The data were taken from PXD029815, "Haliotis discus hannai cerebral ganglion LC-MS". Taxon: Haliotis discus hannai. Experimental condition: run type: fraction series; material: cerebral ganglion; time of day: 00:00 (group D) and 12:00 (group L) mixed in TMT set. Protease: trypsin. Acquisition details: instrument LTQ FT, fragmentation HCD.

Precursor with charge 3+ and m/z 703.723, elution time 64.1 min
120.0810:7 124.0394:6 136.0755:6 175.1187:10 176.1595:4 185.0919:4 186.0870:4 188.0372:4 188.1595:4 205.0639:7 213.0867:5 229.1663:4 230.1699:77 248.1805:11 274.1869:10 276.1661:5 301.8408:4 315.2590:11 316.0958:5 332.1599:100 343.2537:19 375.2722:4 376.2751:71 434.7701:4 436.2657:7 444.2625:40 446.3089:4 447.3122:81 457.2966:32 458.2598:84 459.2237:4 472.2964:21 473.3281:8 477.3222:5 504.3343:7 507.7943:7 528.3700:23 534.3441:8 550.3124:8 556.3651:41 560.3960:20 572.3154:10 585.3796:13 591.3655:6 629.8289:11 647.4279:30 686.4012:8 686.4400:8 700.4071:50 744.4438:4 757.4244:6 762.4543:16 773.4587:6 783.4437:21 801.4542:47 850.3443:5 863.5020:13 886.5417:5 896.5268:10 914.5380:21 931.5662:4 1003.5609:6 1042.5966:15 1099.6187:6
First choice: [+229.1629]-IEIDTLQGM[+15.9949]TDSLAK[+229.1629] (confidence 99%)
Modifications: a TMT 6/10/11-plex tag on the N-terminus, oxidation on M9 and a TMT 6/10/11-plex tag on K15
Calculated mass: 2108.1441 Da
Cleavages seen: 14 of 14
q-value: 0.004
Observed mass: 2108.147 Da
Cleavage: one end was not made by the enzyme
Annotated peaks: 376.28 = y1; 447.31 = y2; 560.40 = y3; 647.43 = y4; 762.45 = y5; 863.50 = y6; 343.25 = b1; 472.30 = b2; 585.38 = b3; 700.41 = b4; 801.45 = b5; 914.54 = b6; 1042.60 = b7; 1099.62 = b8; 744.44 = y5-H2O; 1003.56 = y8-CH4SO; 783.44 = b5-H2O; 896.53 = b6-H2O; 315.26 = a1; 773.46 = a5; 886.54 = a6; 186.09 = int. QG; 205.06 = int. GM[+15.9949]; 230.17 = cleaved tag